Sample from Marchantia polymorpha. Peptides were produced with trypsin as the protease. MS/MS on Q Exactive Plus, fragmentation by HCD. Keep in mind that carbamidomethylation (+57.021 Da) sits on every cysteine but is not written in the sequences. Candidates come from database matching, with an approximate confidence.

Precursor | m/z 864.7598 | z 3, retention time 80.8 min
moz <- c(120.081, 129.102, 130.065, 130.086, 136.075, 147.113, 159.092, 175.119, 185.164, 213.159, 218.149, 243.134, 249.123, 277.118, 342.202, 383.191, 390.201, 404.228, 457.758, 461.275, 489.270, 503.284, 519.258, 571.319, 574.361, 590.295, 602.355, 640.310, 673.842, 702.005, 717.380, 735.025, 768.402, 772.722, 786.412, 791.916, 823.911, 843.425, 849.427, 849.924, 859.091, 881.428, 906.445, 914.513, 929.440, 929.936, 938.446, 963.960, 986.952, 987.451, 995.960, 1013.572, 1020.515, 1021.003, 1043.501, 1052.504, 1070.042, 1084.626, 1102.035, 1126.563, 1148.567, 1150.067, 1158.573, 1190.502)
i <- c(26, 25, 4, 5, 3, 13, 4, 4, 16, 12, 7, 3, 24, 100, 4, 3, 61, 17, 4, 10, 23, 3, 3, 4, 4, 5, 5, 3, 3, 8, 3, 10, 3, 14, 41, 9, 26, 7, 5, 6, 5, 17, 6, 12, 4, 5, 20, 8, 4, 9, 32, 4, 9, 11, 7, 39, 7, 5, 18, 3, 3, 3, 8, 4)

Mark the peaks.
120.081 (F immonium), 129.102 (y1-H2O), 130.086 (y1-NH3), 147.113 (y1), 159.092 (W immonium), 185.164 (internal IV-CO), 213.159 (internal IV), 218.149 (y2), 243.134 (internal EI), 249.123 (a2), 277.118 (b2), 342.202 (internal EIV), 383.191 (internal PVAD), 390.201 (b3), 404.228 (y3), 457.758 (y8++), 461.275 (a4), 489.270 (b4), 519.258 (y4), 574.361 (a5), 590.295 (y5), 602.355 (b5), 640.310 (internal PVADWA), 673.842 (y12++), 717.380 (b6), 735.025 (y20+++), 768.402 (y7-H2O), 772.722 (y21+++), 786.412 (y7), 791.916 (y15-CH4SO++), 823.911 (y15++), 843.425 (precursor-CH4SO+++), 849.427 (y16-CH4SO++), 849.924 (y16-CH4SO++ 13C), 881.428 (y16++), 906.445 (y17-CH4SO++), 914.513 (y8), 929.936 (y17-NH3++), 938.446 (y17++), 963.960 (y18-CH4SO++), 986.952 (y18-H2O++), 987.451 (y18-NH3++), 995.960 (y18++), 1013.572 (y9), 1043.501 (y19-H2O++), 1052.504 (y19++), 1070.042 (y20-CH4SO++), 1102.035 (y20++), 1150.067 (y21-NH3++), 1158.573 (y21++)

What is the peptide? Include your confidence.
FEIVLDNN(+0.98)GKDM(+15.99)DAVKPVADWAK (very strong, 98%)